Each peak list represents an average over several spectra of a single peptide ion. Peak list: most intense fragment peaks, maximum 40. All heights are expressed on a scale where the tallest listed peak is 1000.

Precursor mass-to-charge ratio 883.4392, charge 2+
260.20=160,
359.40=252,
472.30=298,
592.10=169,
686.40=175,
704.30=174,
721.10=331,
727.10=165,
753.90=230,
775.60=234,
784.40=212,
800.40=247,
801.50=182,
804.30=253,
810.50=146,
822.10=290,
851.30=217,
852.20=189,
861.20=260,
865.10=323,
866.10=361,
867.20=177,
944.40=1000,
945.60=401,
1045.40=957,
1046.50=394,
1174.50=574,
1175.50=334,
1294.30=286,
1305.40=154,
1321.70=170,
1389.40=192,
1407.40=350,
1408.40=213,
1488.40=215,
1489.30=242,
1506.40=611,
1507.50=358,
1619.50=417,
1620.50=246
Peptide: VVDMM[+15.9949]ETGSNDVLVIK
Confidence in the match: 60%
Competing matches: VVDM[+15.9949]METGSNDVLVIK (prob. 40%)
Localization is not certain.
Protein: Ribosome maturation factor RimM (rimM, P0A7X6); Protein's organism: Escherichia coli
Assignments for the first candidate: 260.20 y2 +IK; 472.30 y4 +LV; 686.40 y6 +DV; 800.40 y7 +N; 944.40 y9 +GS; 1045.40 y10 +T; 1174.50 y11 +E; 1321.70 y12 +M[+15.9949]; 727.10 y13 2+ +M; 784.40 y14 2+ +D; 592.10 b5; 721.10 b6 +E; 822.10 b7 +T; 1294.30 b12; 1407.40 b13 +L; 1506.40 b14 +V; 1619.50 b15 +I; 804.30 b7-H2O; 861.20 b8-H2O; 1389.40 b13-H2O; 1488.40 b14-H2O; 945.60 y9 13C; 1046.50 y10 13C; 1175.50 y11 13C; 1408.40 b13 13C; 1507.50 b14 13C; 1620.50 b15 13C

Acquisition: The sample comes from Escherichia coli. Fragmentation was done with CID. Fragment m/z values are accurate only to about 0.5.